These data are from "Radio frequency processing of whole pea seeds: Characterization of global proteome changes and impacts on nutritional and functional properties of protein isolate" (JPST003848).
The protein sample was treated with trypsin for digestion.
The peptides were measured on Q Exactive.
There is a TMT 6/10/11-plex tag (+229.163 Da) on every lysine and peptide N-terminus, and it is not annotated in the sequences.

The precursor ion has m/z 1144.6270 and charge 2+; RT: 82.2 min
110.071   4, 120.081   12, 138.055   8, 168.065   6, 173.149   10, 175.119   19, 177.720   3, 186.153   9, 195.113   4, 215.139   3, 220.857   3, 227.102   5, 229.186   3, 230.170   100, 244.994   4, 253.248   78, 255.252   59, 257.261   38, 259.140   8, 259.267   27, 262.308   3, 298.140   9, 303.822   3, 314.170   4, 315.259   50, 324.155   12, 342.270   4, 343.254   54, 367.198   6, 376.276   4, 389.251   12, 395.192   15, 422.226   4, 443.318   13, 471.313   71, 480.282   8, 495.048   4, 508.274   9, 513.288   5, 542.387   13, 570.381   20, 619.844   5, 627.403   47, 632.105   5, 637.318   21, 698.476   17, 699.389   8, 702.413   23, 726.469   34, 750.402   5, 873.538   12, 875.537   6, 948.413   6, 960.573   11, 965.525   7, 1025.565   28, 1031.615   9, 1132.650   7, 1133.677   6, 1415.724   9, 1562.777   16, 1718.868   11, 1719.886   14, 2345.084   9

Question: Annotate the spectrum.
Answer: 175.119 y1, 389.251 y3, 702.413 y6, 1025.565 y9, 513.288 y9 2+, 1415.724 y13, 1562.777 y14, 1718.868 y16, 343.254 b1, 471.313 b2, 570.381 b3, 627.403 b4, 726.469 b5, 873.538 b6, 960.573 b7, 1031.615 b8, 1132.650 b9, 259.140 y2-NH3, 315.259 a1, 443.318 a2, 542.387 a3, 698.476 a5, 195.113 int PP, 215.139 int IT, 227.102 int PE, 298.140 int PEA, 314.170 int EAL, 324.155 int PPE, 395.192 int PPEA, 508.274 int PPEAL, 637.318 int PPEALE, 120.081 F immonium, 230.170 whole tag, 1719.886 y16 iso1

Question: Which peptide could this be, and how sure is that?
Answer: IQVGVFSATMPPEALEITR
Assignment confidence: secure, 99%